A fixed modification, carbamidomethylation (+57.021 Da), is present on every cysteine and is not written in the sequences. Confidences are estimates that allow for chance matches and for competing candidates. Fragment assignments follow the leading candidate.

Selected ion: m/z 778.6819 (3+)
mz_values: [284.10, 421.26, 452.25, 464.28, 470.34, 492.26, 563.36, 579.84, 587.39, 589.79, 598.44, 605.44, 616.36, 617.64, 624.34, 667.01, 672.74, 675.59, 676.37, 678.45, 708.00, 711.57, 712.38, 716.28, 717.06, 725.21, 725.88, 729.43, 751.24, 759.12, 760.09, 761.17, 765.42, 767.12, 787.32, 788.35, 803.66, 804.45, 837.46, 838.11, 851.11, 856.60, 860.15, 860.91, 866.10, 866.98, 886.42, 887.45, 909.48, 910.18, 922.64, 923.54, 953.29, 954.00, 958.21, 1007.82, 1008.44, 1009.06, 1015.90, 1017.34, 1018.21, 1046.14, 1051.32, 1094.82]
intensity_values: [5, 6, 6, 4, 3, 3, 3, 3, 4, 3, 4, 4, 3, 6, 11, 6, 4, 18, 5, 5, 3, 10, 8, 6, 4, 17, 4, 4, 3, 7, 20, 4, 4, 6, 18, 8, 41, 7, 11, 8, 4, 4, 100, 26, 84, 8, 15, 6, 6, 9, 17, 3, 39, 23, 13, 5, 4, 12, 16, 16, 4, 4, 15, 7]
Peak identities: y3 +CER = 464.28, y4 +C = 624.34, y5 +Y = 787.32, y6 +V = 886.42, y11^2 = 711.57, y12^2 +P = 760.09, y13^2 +S = 803.66, y14^2 +L = 860.15, y15^2 +V = 909.48, y16^2 +S = 953.29, y17^2 +Q = 1017.34, b6 = 616.36, b7 +L = 729.43, b13^2 = 675.59, b14^2 +V = 725.21, b18^2 = 1015.90, y5 iso1 = 788.35, y6 iso1 = 887.45
Likeliest peptide: DSVQSVLSPELGDVVYCCER with a sodium ion in place of a proton (+21.982 Da); the site is not settled, 90%
Species: Trypanosoma brucei

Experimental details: Organism of origin: Trypanosoma brucei brucei TREU927. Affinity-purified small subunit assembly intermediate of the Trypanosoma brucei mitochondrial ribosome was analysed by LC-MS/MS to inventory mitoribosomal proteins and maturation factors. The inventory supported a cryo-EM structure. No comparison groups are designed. Reduction (TCEP), alkylation (iodoacetamide), Lys-C and trypsin digestion, Sep-Pak tC18 cleanup; LC-MS/MS on LTQ Orbitrap Elite, 120,000 resolution MS1, ion trap fragmentation. Experimental condition: strain: TREU927; material: affinity-purified mitoribosomal small subunit assembly intermediate. The peptides come from proteins digested with trypsin. Source instrument: LTQ Orbitrap Elite. MS2 resolution: low (0.5 m/z tolerance).